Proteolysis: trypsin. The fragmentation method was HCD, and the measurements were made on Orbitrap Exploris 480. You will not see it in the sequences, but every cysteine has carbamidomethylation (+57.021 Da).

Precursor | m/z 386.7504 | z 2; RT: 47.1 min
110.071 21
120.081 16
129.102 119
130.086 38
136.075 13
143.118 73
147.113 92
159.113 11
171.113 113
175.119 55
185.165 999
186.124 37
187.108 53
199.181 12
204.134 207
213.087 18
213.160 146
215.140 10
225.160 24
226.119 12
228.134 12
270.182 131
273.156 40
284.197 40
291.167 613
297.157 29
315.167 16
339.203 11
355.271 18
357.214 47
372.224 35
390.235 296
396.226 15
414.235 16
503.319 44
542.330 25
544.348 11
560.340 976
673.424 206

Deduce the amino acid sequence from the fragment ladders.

For the precursor at m/z 386.7504 in charge state 2+, the neutral mass is 771.486 Da.

y series, read from the C-terminus, beginning at water plus a proton (19.018):
y1 147.113: +128.095 = K
y2 204.134: +57.021 = G
y3 291.167: +87.033 = S
y4 390.235: +99.068 = V
y5 503.319: +113.084 = L/I
y6 560.340: +57.021 = G
y7 673.424: +113.084 = L/I
From the last y ion up to MH+: 99.07 = V

The b series is read from the N-terminus and starts from a proton (1.007):
b2 213.160: +212.153 = perhaps L/I + V (order unknown)
b3 270.182: +57.022 = G

The peptide matched here is VIGIVSGK; its mass is calculated as 771.485 Da. Caveat: nothing in these steps tells L from I.

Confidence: 99%
Fragment assignments: y1-H2O 129.102, y1-NH3 130.086, internal-IG-CO 143.118, y1 147.113, internal-IG 171.113, a2 185.165, y2-H2O 186.124, y2-NH3 187.108, y2 204.134, b2 213.160, b3 270.182, y3-H2O 273.156, internal-IGI 284.197, y3 291.167, internal-GIVS 357.214, y4-H2O 372.224, y4 390.235, y5 503.319, y6-H2O 542.330, y6 560.340, y7 673.424